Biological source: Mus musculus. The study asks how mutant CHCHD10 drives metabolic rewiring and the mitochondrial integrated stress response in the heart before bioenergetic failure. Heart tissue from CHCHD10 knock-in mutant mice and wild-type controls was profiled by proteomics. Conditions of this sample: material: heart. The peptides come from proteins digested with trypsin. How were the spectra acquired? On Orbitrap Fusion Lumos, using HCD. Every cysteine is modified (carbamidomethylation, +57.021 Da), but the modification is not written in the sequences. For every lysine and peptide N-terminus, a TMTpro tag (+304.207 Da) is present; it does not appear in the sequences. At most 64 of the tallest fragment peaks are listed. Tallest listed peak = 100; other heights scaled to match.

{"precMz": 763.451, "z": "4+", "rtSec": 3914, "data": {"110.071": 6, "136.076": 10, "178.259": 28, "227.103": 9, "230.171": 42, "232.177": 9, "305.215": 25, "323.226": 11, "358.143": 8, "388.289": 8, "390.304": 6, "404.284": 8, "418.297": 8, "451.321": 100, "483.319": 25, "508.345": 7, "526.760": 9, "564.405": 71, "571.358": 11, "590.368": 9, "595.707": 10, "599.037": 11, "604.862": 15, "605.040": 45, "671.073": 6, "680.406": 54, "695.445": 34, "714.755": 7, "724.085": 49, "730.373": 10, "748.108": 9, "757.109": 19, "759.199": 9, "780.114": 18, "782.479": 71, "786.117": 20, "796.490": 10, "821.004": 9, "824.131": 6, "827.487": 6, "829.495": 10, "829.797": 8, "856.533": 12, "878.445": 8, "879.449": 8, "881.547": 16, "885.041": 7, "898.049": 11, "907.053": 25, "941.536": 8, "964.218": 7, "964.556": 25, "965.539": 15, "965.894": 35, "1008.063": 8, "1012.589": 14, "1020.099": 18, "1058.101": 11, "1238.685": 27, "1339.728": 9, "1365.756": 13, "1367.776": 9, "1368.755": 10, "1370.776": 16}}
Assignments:
m/z 451.321: y(1)
m/z 564.405: y(2)
m/z 695.445: y(3)
m/z 782.479: y(4)
m/z 881.547: y(5)
m/z 1012.589: y(6)
m/z 1238.685: y(8)
m/z 1339.728: y(9)
m/z 418.297: b(1)
m/z 483.319: b(3)++
m/z 604.862: b(5)++
m/z 821.004: b(6)++
m/z 856.533: b(7)++
m/z 571.358: b(7)+++
m/z 907.053: b(8)++
m/z 605.040: b(8)+++
m/z 1020.099: b(10)++
m/z 680.406: b(10)+++
m/z 724.085: b(11)+++
m/z 757.109: b(12)+++
m/z 786.117: b(13)+++
m/z 829.797: b(14)+++
m/z 898.049: b(8)-H2O++
m/z 390.304: a(1)
m/z 759.199: p-NH3++++
m/z 227.103: int PE
m/z 358.143: int PEM
m/z 305.215: cleaved tag
Peptide: LKDQDKATPEMVSMLK
ID confidence: 99%
Modifications: only the fixed ones | Elemental formula: C110[13C]28H236N24[15N]8O38S2 | Explained intensity: 63% | Bonds covered: 12 of 15 | Residues the ladder does not order: K2-D3, Q4-D5, P9-E10